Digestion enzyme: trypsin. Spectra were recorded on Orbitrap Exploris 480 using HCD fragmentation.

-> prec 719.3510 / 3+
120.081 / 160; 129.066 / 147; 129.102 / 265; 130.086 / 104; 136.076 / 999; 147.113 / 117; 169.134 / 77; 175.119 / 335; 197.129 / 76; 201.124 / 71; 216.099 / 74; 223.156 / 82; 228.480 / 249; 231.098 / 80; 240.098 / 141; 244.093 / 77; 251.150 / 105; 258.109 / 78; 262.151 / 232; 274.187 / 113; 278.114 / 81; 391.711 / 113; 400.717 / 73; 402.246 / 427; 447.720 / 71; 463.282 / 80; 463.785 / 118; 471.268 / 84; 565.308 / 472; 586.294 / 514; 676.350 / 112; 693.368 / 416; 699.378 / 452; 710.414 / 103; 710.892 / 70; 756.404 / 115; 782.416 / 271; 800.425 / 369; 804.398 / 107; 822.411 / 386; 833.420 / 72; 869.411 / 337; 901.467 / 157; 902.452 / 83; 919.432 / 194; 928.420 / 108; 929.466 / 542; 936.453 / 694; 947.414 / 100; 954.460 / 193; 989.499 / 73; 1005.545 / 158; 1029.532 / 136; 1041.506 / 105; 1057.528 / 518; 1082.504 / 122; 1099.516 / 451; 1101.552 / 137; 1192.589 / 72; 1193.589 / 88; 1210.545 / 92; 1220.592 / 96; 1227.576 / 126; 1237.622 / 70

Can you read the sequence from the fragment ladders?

The precursor is at m/z 719.3510, its charge is 3+, and its neutral mass is 2155.031 Da.

From a start of water plus a proton (19.018), the y ions read from the C-terminal end:
y1 175.119: +156.101 = R
y2 274.187: +99.068 = V
y? 402.246: +128.059 = possibly Q, or A + G
y? 565.308: +163.062 = Y
y? 693.368: +128.060 = Q
y? 822.411: +129.043 = E
y? 936.453: +114.042 = N
y? 1099.516: +163.063 = Y
y? 1227.576: +128.060 = Q
Step from the final y ion to the whole peptide (MH+): 928.46 = an unresolved gap

b series, N-terminal end first, starting from the mass of a proton (1.007):
b? 471.268: +470.261 = an unresolved gap
b? 586.294: +115.026 = D
b? 699.378: +113.084 = L/I
b? 800.425: +101.047 = T
b? 929.466: +129.041 = E
b? 1057.528: +128.062 = Q
b? 1220.592: +163.064 = Y

That gives <gap 470.261>DLTEQYNEQY<gap 128.059>VR; these steps do not settle the rest. Any L could be I.

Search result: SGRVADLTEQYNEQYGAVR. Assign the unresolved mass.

Gap 470.261 -> SGRVA (470.260)
Gap 128.059 -> GA (128.059)
Total: 2155.029 Da calculated, 2155.031 Da from the precursor.

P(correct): 0.99
Ion assignments: 175.119: y1 +R | 274.187: y2 +V | 402.246: y4 +GA | 565.308: y5 +Y | 693.368: y6 +Q | 822.411: y7 +E | 936.453: y8 +N | 1099.516: y9 +Y | 1227.576: y10 +Q | 471.268: b5 | 586.294: b6 +D | 699.378: b7 +L | 800.425: b8 +T | 400.717: b8²⁺ | 929.466: b9 +E | 1057.528: b10 +Q | 1220.592: b11 +Y | 804.398: y7-H2O | 919.432: y8-NH3 | 1210.545: y10-NH3 | 782.416: b8-H2O | 391.711: b8-H2O²⁺ | 1029.532: a10 | 1192.589: a11 | 129.066: int GA | 216.099: int NE-CO | 231.098: int TE | 240.098: int EQ-H2O | 244.093: int NE | 258.109: int EQ | 278.114: int YN | 136.076: immonium Y | 1193.589: a11 M+1